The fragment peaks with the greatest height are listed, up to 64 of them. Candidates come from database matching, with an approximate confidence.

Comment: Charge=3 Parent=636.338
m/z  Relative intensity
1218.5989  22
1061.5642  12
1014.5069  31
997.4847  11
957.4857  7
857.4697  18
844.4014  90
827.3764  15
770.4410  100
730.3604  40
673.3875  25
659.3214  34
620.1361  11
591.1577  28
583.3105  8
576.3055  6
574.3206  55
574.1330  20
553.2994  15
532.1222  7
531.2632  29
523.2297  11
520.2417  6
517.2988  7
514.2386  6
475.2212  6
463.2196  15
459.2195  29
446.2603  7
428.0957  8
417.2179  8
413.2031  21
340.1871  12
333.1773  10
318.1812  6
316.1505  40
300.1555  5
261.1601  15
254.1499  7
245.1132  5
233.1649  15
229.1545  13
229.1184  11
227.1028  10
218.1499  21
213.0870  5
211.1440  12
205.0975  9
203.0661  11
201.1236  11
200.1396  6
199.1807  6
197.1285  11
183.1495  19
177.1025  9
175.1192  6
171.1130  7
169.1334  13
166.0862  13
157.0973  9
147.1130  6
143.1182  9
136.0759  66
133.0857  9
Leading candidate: SDLFLLGFGINAQNNQR (0.90)
Modified residues: none
Matched intensity: 34%
Backbone bonds with an ion: 13 of 16
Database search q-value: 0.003
Measured neutral mass: 1905.992 Da
Specificity: one end was not made by the enzyme
Ions assigned: 844.4014 [y7]; 316.1505 [b3]; 730.3604 [y6]; 659.3214 [y5]; 1014.5069 [y9]; 531.2632 [y4]; 1218.5989 [y11]; 827.3764 [y7-NH3]; 463.2196 [b4]; 203.0661 [b2]; 997.4847 [y9-NH3]; 417.2179 [y3]; 957.4857 [y8]; 175.1192 [y1]; 318.1812 [int LGF]; 514.2386 [y4-NH3]; 576.3055 [b5]

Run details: The proteins were cleaved with trypsin. Note that the instrument was Q Exactive.